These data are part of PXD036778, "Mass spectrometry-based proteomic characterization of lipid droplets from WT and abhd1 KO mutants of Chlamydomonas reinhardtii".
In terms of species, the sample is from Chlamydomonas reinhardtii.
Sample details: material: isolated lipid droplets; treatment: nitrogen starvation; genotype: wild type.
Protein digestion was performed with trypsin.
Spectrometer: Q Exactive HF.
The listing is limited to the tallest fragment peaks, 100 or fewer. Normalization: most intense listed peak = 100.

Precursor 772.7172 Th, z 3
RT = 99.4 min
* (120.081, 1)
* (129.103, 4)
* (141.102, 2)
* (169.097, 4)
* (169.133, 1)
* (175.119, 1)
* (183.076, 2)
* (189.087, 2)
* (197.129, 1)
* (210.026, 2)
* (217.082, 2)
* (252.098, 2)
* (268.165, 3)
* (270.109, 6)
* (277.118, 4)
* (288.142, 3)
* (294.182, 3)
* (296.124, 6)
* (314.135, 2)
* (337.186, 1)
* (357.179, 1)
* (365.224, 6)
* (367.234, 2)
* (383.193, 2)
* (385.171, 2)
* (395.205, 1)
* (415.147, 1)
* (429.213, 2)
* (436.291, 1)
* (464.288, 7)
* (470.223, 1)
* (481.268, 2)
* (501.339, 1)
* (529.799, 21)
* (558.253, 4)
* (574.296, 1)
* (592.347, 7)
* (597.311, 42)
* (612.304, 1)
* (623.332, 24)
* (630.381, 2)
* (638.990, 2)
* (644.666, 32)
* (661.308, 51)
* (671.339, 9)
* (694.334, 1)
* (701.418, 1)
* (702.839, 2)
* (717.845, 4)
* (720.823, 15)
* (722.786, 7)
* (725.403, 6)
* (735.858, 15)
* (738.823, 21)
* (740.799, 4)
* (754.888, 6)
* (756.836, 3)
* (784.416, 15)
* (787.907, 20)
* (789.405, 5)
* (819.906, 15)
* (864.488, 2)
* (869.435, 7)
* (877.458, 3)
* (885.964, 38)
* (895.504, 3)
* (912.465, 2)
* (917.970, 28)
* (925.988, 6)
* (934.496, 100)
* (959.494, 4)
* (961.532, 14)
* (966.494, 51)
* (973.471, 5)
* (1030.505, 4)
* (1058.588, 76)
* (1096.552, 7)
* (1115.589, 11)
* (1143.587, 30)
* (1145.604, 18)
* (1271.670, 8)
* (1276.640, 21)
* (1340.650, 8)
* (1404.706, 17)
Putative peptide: DTPAPPVAVQYW(+31.99)GLKPGANM(+15.99)R (55%) / DTPAPPVAVQYW(+31.99)GLKP(+15.99)GANMR (5%) / another sequence or form (40%)
Precursor neutral mass: 2315.130 Da
What each peak is for the leading candidate:
175.119: y1
661.308: y6
789.405: y7
395.205: y7 2+
1340.650: y11
819.906: y14 2+
869.435: y15 2+
917.970: y16 2+
966.494: y17 2+
217.082: b2
314.135: b3
385.171: b4
597.311: y6-CH4SO
725.403: y7-CH4SO
1276.640: y11-CH4SO
1404.706: y12-CH4SO
787.907: y14-CH4SO 2+
885.964: y16-CH4SO 2+
934.496: y17-CH4SO 2+
296.124: b3-H2O
189.087: a2
357.179: a4
268.165: internal PVA
294.182: internal PPV
367.234: internal PVAV
464.288: internal PPVAV
592.347: internal PPVAVQ